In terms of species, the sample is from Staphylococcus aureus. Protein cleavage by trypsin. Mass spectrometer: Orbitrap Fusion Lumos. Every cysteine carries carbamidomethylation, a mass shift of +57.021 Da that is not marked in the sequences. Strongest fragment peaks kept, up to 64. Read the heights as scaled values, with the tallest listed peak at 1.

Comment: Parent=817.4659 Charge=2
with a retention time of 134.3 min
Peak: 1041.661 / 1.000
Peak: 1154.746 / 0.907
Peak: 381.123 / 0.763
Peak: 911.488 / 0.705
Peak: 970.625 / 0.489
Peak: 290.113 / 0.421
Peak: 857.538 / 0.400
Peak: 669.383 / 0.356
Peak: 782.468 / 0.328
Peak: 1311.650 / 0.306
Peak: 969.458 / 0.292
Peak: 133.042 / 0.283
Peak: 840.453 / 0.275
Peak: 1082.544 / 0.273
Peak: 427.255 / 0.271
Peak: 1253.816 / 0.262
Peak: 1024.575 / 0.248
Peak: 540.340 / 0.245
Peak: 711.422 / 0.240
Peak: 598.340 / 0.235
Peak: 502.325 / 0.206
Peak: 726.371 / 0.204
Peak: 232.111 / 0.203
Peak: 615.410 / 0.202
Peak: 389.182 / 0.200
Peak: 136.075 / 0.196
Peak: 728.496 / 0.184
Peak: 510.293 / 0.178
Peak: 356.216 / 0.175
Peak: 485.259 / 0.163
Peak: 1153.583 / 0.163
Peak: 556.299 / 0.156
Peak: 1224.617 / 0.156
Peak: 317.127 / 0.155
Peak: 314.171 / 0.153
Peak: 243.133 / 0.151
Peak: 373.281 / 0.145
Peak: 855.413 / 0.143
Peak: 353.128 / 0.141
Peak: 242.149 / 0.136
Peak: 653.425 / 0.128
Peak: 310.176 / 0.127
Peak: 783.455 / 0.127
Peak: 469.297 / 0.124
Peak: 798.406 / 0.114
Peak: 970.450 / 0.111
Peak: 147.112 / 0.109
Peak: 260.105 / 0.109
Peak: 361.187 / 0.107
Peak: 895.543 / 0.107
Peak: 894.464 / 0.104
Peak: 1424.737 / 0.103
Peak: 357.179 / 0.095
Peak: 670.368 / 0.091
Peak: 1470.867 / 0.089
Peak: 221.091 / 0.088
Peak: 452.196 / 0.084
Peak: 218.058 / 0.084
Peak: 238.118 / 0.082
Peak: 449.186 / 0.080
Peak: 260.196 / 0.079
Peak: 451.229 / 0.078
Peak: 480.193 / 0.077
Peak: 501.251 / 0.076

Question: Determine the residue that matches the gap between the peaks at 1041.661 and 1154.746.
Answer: A gap of 113.085 fits leucine or isoleucine (L/I), residue mass 113.084.

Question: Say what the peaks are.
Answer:
147.112	y(1)
260.196	y(2)
373.281	y(3)
502.325	y(4)
615.410	y(5)
728.496	y(6)
857.538	y(7)
970.625	y(8)
1041.661	y(9)
1154.746	y(10)
1253.816	y(11)
1470.867	y(13)
221.091	b(2)
381.123	b(3)
480.193	b(4)
353.128	a(3)
452.196	a(4)
314.171	int. AIE
317.127	int. GCV
356.216	int. IEI
427.255	int. LAIE
485.259	int. EILE
133.042	C(cam) immonium
136.075	Y immonium

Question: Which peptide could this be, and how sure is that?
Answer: YGCVLAIEILELLK
Estimated confidence: almost certain

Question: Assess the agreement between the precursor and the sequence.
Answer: The calculated value is m/z 817.4653, and the resulting error is +0.7 ppm.